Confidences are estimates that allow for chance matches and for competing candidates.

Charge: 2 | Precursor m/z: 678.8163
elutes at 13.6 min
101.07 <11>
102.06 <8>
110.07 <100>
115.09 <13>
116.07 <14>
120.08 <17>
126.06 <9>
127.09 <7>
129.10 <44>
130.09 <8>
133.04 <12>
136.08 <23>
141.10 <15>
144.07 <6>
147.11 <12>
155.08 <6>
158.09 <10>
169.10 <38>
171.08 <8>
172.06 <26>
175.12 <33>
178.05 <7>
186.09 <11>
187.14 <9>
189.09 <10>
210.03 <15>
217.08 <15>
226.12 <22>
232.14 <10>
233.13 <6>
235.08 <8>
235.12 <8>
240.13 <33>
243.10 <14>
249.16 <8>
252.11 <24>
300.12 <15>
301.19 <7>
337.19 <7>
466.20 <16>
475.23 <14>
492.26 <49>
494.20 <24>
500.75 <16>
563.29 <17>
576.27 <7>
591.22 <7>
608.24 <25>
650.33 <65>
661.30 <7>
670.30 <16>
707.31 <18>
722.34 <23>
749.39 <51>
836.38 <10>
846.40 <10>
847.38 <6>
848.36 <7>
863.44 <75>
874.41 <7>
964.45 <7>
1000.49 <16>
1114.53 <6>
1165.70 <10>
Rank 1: [+42.0106]-EANHNVSAPYGR
ID confidence: almost certain
Mods: acetylation on the N-terminus
Intensity explained: 64%
Observed mass: 1355.618 Da
Order not shown by the fragments: P9-Y10
Matched peaks: immonium E at 102.06; immonium H at 110.07; immonium Y at 136.08; internal-AP-CO at 141.10; a1 at 144.07; y1-NH3 at 158.09; internal-AP at 169.10; b1 at 172.06; y1 at 175.12; internal-AN at 186.09; y2 at 232.14; b2 at 243.10; internal-NH at 252.11; a4 at 466.20; y4-NH3 at 475.23; y4 at 492.26; b4 at 494.20; y9++ at 500.75; y5 at 563.29; b5-NH3 at 591.22; b5 at 608.24; y6 at 650.33; b6 at 707.31; y7 at 749.39; y8-NH3 at 846.40; b8-NH3 at 848.36; y8 at 863.44; y9 at 1000.49; y10 at 1114.53

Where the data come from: Taxon: Homo sapiens. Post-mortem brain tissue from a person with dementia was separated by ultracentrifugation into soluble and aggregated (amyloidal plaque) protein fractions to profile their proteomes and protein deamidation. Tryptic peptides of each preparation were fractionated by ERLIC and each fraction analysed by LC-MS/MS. Sample conditions: run type: fraction series; material: post-mortem brain tissue; clinical group: dementia; fraction: ERLIC fraction 05. Digestion protease: trypsin. The method of fragmentation was HCD.